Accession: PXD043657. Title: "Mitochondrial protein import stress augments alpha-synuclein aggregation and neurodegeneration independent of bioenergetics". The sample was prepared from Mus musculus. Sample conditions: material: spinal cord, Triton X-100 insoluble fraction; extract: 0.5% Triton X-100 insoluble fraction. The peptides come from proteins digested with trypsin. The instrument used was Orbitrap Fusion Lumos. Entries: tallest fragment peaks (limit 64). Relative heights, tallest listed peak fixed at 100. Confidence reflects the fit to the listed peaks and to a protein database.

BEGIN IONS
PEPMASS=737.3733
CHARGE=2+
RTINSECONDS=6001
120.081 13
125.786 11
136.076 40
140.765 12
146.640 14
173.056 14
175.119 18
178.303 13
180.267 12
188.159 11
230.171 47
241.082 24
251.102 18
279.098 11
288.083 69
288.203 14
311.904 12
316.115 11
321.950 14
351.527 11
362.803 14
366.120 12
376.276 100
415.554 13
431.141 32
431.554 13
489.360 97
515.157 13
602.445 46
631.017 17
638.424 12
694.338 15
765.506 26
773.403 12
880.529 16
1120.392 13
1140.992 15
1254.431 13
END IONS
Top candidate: [+42.0106]-TDGDYDYLIK[+229.1629] (0.99)
Modified residues: acetylation on the N-terminus and a TMT 6/10/11-plex tag on K10 | Elemental formula: C64[13C]4H101N12[15N]O23 | Precursor mass error: +5.6 ppm | Matched intensity: 64% | Backbone bonds with an ion: 7 of 9 | Source protein: Ras-related protein Rab-27B (Rab27b, Q99P58) | Protein's organism: Mus musculus | Neutral mass: 1472.732 Da | Order not fixed by the main ion series: T1-G3
Assigned peaks:
376.276,y1
489.360,y2
602.445,y3
765.506,y4
880.529,y5
316.115,b3
431.141,b4
241.082,b2-H2O
173.056,internal DG
251.102,internal DY-CO
279.098,internal DY
288.083,internal DGD
136.076,imm(Y)
230.171,intact tag